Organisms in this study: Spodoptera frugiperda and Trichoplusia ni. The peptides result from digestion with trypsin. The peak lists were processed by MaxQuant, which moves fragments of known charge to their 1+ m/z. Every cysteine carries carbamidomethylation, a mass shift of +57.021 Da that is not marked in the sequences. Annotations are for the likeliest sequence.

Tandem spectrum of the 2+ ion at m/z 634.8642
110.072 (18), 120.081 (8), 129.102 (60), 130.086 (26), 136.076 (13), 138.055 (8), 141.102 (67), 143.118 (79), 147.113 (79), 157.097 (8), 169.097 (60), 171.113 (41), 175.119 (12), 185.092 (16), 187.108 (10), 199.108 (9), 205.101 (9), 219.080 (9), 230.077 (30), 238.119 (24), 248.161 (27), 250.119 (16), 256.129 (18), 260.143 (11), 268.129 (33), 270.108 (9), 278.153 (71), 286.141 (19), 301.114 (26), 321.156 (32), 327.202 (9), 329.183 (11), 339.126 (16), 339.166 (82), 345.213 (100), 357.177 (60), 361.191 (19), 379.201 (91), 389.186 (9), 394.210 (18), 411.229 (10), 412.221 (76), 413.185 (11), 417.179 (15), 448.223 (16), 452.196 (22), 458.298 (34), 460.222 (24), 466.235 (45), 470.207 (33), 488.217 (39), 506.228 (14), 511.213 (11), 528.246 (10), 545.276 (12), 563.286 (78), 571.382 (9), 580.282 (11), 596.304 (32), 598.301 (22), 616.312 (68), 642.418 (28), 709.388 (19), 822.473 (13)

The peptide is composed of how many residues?
Length: 12 residues.

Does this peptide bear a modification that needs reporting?
No, nothing to report.

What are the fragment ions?
129.102 [y1-H2O]; 130.086 [y1-NH3]; 143.118 [a2]; 147.113 [y1]; 171.113 [b2]; 248.161 [y2]; 327.202 [y3-H2O]; 345.213 [y3]; 458.298 [y4]; 511.213 [b5-NH3]; 528.246 [b5]; 571.382 [y5]; 642.418 [y6]

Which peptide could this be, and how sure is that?
AVENNVAILPTK, 0.99

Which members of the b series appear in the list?
b2 and b5.

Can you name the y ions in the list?
y1, y2, y3, y4, y5 and y6.